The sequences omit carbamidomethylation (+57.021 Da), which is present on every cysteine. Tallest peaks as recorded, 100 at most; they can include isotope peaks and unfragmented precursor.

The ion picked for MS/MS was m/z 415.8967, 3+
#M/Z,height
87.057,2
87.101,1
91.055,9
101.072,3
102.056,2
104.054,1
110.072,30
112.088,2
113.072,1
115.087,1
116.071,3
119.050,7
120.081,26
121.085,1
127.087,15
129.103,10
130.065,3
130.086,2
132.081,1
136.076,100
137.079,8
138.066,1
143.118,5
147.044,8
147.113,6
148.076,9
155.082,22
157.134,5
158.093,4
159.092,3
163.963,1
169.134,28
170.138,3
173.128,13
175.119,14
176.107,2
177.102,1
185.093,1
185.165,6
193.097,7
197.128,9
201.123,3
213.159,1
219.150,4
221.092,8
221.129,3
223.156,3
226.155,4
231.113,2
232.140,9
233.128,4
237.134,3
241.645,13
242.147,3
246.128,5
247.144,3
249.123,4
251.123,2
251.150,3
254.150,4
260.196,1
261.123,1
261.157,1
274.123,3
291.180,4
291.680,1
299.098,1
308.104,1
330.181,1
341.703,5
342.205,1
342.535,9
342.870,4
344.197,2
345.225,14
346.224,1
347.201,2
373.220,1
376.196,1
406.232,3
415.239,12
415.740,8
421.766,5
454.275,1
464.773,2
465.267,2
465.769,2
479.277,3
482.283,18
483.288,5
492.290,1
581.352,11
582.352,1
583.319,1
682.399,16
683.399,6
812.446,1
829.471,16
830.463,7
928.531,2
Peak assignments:
- 175.12: y1
- 232.14: y2
- 345.23: y3
- 482.28: y4
- 241.65: y4^2+
- 581.35: y5
- 291.18: y5^2+
- 682.40: y6
- 341.70: y6^2+
- 829.47: y7
- 928.53: y8
- 464.77: y8^2+
- 342.54: y9^3+
- 221.09: b2
- 158.09: y1-17
- 812.45: y7-17
- 406.23: y7-18^2+
- 193.10: a2
- 127.09: GP-28 internal
- 155.08: GP internal
- 169.13: PV-28 internal
- 173.13: TV-28 internal
- 197.13: PV internal
- 201.12: TV internal
- 219.15: VF-28 internal
- 221.13: FT-28 internal
- 223.16: HL-28 internal
- 231.11: FT-18 internal
- 237.13: VH internal
- 247.14: VF internal
- 249.12: FT internal
- 251.15: HL internal
- 254.15: GPV internal
- 344.20: PVF internal
- 110.07: Imm-H
- 112.09: Imm-R-17
- 120.08: Imm-F
- 136.08: Imm-Y
- 121.09: Imm-F 13C
- 137.08: Imm-Y 13C
- 170.14: PV-28 internal 13C
- 242.15: y4^2+ 13C
- 291.68: y5^2+ 13C
- 342.21: y6^2+ 13C
- 342.87: y9^3+ 13C
- 483.29: y4 13C
- 582.35: y5 13C
- 683.40: y6 13C
Peptide: YGPVFTVHLGR
Conf.: 0.99
Modifications: none
Molecular formula: C59H88N16O14
Monoisotopic mass: 1244.6666 Da
Precursor mass error: +1.3 ppm
Explained intensity: 74%
Backbone bonds with an ion: 9 of 10
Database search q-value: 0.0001
Protein: Cytochrome P450 2W1 (CYP2W1, Q8TAV3)
Protein positions: 63-73
Species: Homo sapiens
Neutral mass: 1244.668 Da
Order not fixed by the main ion series: Y1-G2

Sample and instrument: Sampled organism(s): Homo sapiens. Protease for the digest: trypsin. Spectra were recorded on Q Exactive using HCD fragmentation.